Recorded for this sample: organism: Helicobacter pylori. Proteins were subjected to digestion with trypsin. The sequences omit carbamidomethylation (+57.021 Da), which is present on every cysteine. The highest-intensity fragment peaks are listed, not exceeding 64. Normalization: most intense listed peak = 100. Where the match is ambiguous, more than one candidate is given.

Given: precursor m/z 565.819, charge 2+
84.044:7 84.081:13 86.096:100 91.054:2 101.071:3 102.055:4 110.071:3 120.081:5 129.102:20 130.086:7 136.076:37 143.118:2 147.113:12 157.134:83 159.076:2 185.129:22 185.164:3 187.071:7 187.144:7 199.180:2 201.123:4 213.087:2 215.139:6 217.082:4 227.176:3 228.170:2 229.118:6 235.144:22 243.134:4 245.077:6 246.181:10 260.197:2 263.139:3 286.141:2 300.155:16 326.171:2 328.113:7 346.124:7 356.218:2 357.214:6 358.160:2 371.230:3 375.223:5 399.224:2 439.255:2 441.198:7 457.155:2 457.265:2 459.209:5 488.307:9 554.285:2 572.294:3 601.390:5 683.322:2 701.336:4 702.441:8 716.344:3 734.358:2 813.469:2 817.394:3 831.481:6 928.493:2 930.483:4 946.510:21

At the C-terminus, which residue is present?
K, lysine.

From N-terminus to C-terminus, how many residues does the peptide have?
Number of residues: 10.

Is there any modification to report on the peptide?
None.

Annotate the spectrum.
* 86.096 = L/I immonium
* 157.134 = a2
* 185.129 = b2
* 946.510 = y8
* 129.102 = y1-H2O
* 300.155 = b3
* 84.081 = K-NH3 immonium
* 147.113 = y1
* 246.181 = y2
* 488.307 = y4
* 702.441 = y6
* 130.086 = y1-NH3
* 84.044 = E-H2O immonium
* 328.113 = int DET-H2O
* 187.144 = int TL-CO
* 346.124 = int DET
* 357.214 = y3-H2O
* 229.118 = int LD
* 245.077 = int DE
* 215.139 = int TL
* 831.481 = y7
* 375.223 = y3
* 601.390 = y5
* 459.209 = int LDET
* 243.134 = int LE
* 102.055 = E immonium
* 201.123 = int LD-CO
* 217.082 = int DE-CO
* 227.176 = int LL
* 457.265 = int ETLL
* 199.180 = int LL-CO
* 813.469 = y7-H2O
* 928.493 = y8-H2O
* 356.218 = int LLE
* 358.160 = int LDE
* 228.170 = y2-H2O

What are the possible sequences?
ALDETLLEVK
Est. probability: 0.99

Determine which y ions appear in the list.
y1, y2, y3, y4, y5, y6, y7 and y8.

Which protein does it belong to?
Peptide ABC transporter ATP-binding protein (B0X56_03075, A0ABD6QXT9, Helicobacter pylori), residues 258 to 267; it is shared, with other genes numbering 30.

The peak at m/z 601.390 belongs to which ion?
m/z 601.390 is labelled y5, which refers to the last 5 residues (LLEVK), charge 1+.

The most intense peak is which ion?
m/z: 86.096 | Ion: L/I immonium | Description: the immonium ion of leucine or isoleucine